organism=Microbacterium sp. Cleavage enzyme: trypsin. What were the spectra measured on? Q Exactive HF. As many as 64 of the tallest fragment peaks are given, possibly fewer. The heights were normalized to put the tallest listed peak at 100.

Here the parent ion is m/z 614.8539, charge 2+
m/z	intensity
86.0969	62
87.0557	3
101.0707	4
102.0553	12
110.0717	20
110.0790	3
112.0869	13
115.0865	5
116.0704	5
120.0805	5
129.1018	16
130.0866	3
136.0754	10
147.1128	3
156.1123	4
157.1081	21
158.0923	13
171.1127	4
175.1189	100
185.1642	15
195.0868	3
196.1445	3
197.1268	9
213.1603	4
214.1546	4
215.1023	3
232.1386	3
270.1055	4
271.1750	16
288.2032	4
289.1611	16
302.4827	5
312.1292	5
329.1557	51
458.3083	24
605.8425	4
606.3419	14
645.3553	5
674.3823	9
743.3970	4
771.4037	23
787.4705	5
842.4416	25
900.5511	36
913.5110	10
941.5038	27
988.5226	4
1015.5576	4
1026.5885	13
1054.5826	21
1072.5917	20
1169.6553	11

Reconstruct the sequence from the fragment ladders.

The precursor's neutral mass is 1227.693 Da, given m/z 614.8539 and charge 2+.

y series | from C-terminus | start H2O + H+ (19.018):
y1 175.1189: +156.1011 = R
y2 288.2032: +113.0843 = L/I
y4 458.3083: +170.1051 = a gap that may be A + V, or G + L/I (this step gives no order)
y6 674.3823: +216.0740 = a gap that may be D + T, or E + S (this step gives no order)
y7 787.4705: +113.0882 = L/I
y8 900.5511: +113.0806 = L/I
y10 1072.5917: +172.0406 = a gap that may be D + G (this step gives no order)
From the final y ion to the full peptide (MH+): 156.11 = R

b ions: N-terminus first, starting mass one proton (1.007):
b(n) 329.1557: +328.1484 = residues left unassigned
b(n) 771.4037: +442.2480 = residues left unassigned
b(n) 842.4416: +71.0379 = A
b(n) 941.5038: +99.0622 = V
b(n) 1054.5826: +113.0788 = L/I
The gap from the last b ion to the whole peptide (MH+, less water) is 156.11, which corresponds to R

What the steps support is R[gap 172.0406]LL[gap 216.0740]AVLR; they leave the rest open. L stands for leucine or isoleucine, which have the same mass.

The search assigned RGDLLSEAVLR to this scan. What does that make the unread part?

172.0406 = GD (calculated 172.048)
216.0740 = SE (calculated 216.075)
Calculated mass 1227.694 Da; observed 1227.693 Da.

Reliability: secure, 99%
Fragment ions: 86.0969 imm. L/I | 102.0553 imm. E | 112.0869 imm. R-NH3 | 157.1081 y1-H2O | 158.0923 y1-NH3 | 171.1127 internal-AV | 175.1189 y1 | 185.1642 internal-VL-CO | 213.1603 internal-VL | 271.1750 y2-NH3 | 288.2032 y2 | 312.1292 b3-NH3 | 329.1557 b3 | 458.3083 y4 | 605.8425 precursor-H2O(2+) | 606.3419 precursor-NH3(2+) | 674.3823 y6 | 771.4037 b7 | 787.4705 y7 | 842.4416 b8 | 900.5511 y8 | 913.5110 a9 | 941.5038 b9 | 1026.5885 a10 | 1054.5826 b10 | 1072.5917 y10